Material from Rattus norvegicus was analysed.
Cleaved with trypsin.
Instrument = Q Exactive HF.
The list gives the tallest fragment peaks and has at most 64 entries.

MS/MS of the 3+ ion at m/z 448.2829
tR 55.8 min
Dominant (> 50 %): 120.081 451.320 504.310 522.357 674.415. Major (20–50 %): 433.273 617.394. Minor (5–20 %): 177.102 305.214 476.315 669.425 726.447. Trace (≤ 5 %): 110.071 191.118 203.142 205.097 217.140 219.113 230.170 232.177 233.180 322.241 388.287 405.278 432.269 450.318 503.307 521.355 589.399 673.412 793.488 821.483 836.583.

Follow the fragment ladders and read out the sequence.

Since the precursor at m/z 448.2829 has charge 3+, its neutral mass is 1341.827 Da.

Reading from the C-terminal end, the y series starts at water plus a proton (19.018):
y1 451.320: +432.302 = K(+304.21)
y2 522.357: +71.037 = A
y3 669.425: +147.068 = F
y4 726.447: +57.022 = G
Mass difference, last y ion to MH+: 616.39 = an unassigned stretch

b ladder as read from the N-terminus, with a proton (1.007) as the base:
b1 433.273: +432.266 = Q with the terminal +304.21
b2 504.310: +71.037 = A
b3 617.394: +113.084 = L/I
b4 674.415: +57.021 = G
b5 821.483: +147.068 = F
From the last b ion to the whole peptide (MH+ - H2O): 503.34 = a gap that fits A + K(+304.21) (order open)

The peptide assignment is [TMTpro]-QALGFAK[TMTpro], for which the calculated mass is 1341.827 Da. Note that the steps do not separate L from I.

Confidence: near certain
Fragment matches: imm(F) = 120.081, b2 = 504.310, b4 = 674.415, y2 = 522.357, y1 = 451.320, b1 = 433.273, b3 = 617.394, GF-CO internal = 177.102, y4 = 726.447, a2 = 476.315, y3 = 669.425, cleaved tag = 305.214, a1 = 405.278, GF internal = 205.097, a3 = 589.399, FA-CO internal = 191.118, b5 = 821.483, a5 = 793.488, FA internal = 219.113